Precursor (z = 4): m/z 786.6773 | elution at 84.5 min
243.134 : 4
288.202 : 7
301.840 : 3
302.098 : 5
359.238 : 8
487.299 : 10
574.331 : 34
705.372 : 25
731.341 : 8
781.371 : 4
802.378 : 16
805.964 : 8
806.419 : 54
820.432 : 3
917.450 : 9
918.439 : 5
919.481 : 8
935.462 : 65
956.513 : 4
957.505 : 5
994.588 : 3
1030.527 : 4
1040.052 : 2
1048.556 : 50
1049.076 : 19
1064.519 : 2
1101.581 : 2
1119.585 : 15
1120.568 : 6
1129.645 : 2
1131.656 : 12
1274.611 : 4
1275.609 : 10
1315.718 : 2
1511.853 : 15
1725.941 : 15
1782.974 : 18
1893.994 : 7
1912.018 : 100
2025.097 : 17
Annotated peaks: 288.202 -> y2 +LR; 359.238 -> y3 +A; 487.299 -> y4 +Q; 574.331 -> y5 +S; 705.372 -> y6 +M; 806.419 -> y7 +T; 935.462 -> y8 +E; 1048.556 -> y9 +I; 1119.585 -> y10 +A; 994.588 -> b10; 1131.656 -> b11 +H; 1315.718 -> b13 +PS; 1511.853 -> b15 +PV; 805.964 -> b16++ +V; 1725.941 -> b17 +N(+0.98); 1782.974 -> b18 +G; 1912.018 -> b19 +E; 956.513 -> b19++; 2025.097 -> b20 +I; 917.450 -> y8-H2O; 918.439 -> y8-NH3; 1030.527 -> y9-H2O; 1101.581 -> y10-H2O; 1893.994 -> b19-H2O; 1040.052 -> b21-NH3++; 243.134 -> internal-EI; 302.098 -> internal-N(+0.98)GE
Assignment: KPLGSPTSLLHPSPVVN(+0.98)GEIAIETMSQALR
Certainty: 98%
Modified residues: deamidation on N17; Monoisotopic mass: 3142.6696 Da; Mass error: +3.3 ppm; Intensity explained: 85%; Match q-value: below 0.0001; Organism: Sordaria macrospora; Observed mass: 3142.680 Da; Residues the ladder does not order: K1-L10, P12-S13, P14-V15, L29-R30

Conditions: The biological source of the sample is Sordaria macrospora. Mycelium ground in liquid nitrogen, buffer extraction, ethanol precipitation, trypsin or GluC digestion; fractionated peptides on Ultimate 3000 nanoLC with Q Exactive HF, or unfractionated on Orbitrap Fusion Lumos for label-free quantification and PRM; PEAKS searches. The sample: strain: R19027 (wild type); genotype: wild type; genome: PRJNA391581; material: mycelium; time: 7 days; medium: BMM liquid medium; method: trypsin digestion, pH 8. Peptides were generated by digestion with trypsin.